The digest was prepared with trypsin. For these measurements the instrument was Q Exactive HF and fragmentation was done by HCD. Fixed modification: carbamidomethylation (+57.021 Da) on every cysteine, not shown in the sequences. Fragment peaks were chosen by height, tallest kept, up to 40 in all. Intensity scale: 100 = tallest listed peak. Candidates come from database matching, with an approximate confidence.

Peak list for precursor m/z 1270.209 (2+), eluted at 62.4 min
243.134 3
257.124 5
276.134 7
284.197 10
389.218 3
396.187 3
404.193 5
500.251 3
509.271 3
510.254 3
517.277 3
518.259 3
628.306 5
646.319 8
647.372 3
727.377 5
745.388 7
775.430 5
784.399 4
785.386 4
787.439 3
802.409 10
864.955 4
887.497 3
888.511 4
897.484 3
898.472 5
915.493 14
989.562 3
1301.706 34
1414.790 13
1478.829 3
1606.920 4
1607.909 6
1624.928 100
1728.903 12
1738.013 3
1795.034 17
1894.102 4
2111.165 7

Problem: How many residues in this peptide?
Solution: Peptide length = 23 residues.

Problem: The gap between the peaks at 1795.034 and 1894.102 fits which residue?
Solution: They sit 99.068 apart, and that matches valine (V) (residue mass 99.068).

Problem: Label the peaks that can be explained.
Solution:
- 647.372: y6
- 775.430: y7 +Q
- 888.511: y8 +I
- 989.562: y9 +T
- 1301.706: y12 +PSQ
- 1414.790: y13 +L
- 1624.928: y15 +PI
- 1738.013: y16 +I
- 1795.034: y17 +G
- 1894.102: y18 +V
- 243.134: b2 +EL
- 518.259: b4 +FQ
- 646.319: b5 +Q
- 745.388: b6 +V
- 802.409: b7 +G
- 915.493: b8 +I
- 1606.920: y15-H2O
- 1607.909: y15-NH3
- 500.251: b4-H2O
- 628.306: b5-H2O
- 727.377: b6-H2O
- 784.399: b7-H2O
- 785.386: b7-NH3
- 897.484: b8-H2O
- 898.472: b8-NH3
- 887.497: a8
- 257.124: QQ internal
- 276.134: FQ internal
- 389.218: LFQ internal
- 404.193: FQQ internal
- 517.277: LFQQ internal

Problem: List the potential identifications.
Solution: {"ELFQQVGIPILPSQTIQNTTALK": 0.99}

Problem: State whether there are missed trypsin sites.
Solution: No.

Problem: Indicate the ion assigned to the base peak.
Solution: mz=1624.928; ion=y15; description=the last 15 residues (PILPSQTIQNTTALK), charge 1+